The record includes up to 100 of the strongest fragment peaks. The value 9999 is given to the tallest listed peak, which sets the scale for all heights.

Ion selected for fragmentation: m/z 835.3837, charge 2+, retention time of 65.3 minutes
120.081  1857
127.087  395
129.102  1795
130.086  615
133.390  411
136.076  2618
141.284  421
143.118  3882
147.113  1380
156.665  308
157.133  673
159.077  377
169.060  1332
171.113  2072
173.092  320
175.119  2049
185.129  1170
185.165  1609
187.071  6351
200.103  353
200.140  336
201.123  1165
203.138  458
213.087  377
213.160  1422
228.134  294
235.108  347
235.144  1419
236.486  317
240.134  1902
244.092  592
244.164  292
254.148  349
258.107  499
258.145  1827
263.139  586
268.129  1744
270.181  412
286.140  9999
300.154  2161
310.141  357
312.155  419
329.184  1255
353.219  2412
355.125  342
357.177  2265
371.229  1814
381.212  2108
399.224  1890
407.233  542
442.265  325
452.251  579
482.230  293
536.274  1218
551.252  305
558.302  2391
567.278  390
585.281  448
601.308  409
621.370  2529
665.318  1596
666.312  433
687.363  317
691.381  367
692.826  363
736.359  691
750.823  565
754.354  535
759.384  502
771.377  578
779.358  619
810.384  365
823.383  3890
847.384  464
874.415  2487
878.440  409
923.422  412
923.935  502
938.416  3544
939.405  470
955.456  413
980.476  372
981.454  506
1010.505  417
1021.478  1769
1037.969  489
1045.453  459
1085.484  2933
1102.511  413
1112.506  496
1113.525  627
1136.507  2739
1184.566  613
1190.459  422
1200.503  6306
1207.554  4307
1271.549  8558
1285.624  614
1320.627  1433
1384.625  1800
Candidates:
  EGVIADFDSAEEM[+15.9949]IK - 99%
PTMs: oxidation on M13; Backbone bonds with an ion: 12 of 14; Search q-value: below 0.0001; Taxon: Paracoccus denitrificans; Precursor neutral mass: 1668.753 Da
Annotated peaks: immonium F (120.081); y1-H2O (129.102); y1-NH3 (130.086); y1 (147.113); internal-IA-CO (157.133); a2 (159.077); b2-H2O (169.060); internal-IA (185.129); internal-VI-CO (185.165); b2 (187.071); internal-VI (213.160); a3 (258.145); b3-H2O (268.129); internal-GVI (270.181); b3 (286.140); internal-IAD (300.154); a4 (371.229); b4-H2O (381.212); b4 (399.224); y3 (407.233); b5-H2O (452.251); y4 (536.274); b6-H2O (567.278); b6 (585.281); y5 (665.318); y12^2 (692.826); y6 (736.359); y7-CH4SO (759.384); y7 (823.383); b8 (847.384); y8-CH4SO (874.415); y8 (938.416); y9-CH4SO (1021.478); y9 (1085.484); y10-CH4SO (1136.507); y10 (1200.503); y11-CH4SO (1207.554); y11 (1271.549); y12-CH4SO (1320.627); y12 (1384.625)

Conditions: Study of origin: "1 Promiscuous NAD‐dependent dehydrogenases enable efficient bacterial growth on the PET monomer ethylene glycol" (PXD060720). Source species: Paracoccus denitrificans SD1. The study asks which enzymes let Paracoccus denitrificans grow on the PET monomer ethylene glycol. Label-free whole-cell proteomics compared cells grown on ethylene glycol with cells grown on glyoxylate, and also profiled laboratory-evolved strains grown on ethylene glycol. Sample details: material: cells. Digestion protease: trypsin. Instrument: Orbitrap Exploris 480 (fragmentation by HCD).